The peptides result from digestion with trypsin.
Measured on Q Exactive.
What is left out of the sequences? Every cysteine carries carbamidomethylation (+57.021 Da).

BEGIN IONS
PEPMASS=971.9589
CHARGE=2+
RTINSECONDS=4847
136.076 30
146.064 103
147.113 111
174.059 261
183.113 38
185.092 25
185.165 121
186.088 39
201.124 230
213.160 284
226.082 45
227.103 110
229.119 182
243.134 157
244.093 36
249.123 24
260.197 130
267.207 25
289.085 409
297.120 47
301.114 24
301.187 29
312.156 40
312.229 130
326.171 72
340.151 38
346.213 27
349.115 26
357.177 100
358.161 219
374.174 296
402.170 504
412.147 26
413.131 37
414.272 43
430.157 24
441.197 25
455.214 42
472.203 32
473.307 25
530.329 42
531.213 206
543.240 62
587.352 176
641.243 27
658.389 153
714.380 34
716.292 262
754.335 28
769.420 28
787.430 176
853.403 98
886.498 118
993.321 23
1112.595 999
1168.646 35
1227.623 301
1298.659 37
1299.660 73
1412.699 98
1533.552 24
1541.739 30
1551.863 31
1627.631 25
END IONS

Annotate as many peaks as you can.
147.113 (y1), 260.197 (y2), 473.307 (y4), 530.329 (y5), 587.352 (y6), 658.389 (y7), 787.430 (y8), 886.498 (y9), 1112.595 (y11), 1227.623 (y12), 1298.659 (y13), 1412.699 (y14), 1541.739 (y15), 174.059 (b1), 289.085 (b2), 402.170 (b3), 531.213 (b4), 716.292 (b6), 769.420 (y8-H2O), 146.064 (a1), 374.174 (a3), 185.165 (internal VL-CO), 186.088 (internal NA), 201.124 (internal DL-CO), 213.160 (internal VL), 226.082 (internal EN-H2O), 227.103 (internal PE), 229.119 (internal DL), 243.134 (internal LE), 244.093 (internal EN), 301.114 (internal NAD), 326.171 (internal PEV), 340.151 (internal DLE-H2O), 357.177 (internal LEN), 358.161 (internal DLE), 430.157 (internal ENAD), 441.197 (internal DPEV), 455.214 (internal PEVE), 472.203 (internal DLEN)

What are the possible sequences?
[Acetyl]-MDLENADPEVEAGGNVLK (0.99)

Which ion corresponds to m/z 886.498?
The m/z 886.498 peak is y9, meaning the last 9 residues (VEAGGNVLK), charge 1+.

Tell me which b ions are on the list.
b1, b2, b3, b4 and b6.

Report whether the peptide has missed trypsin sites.
None.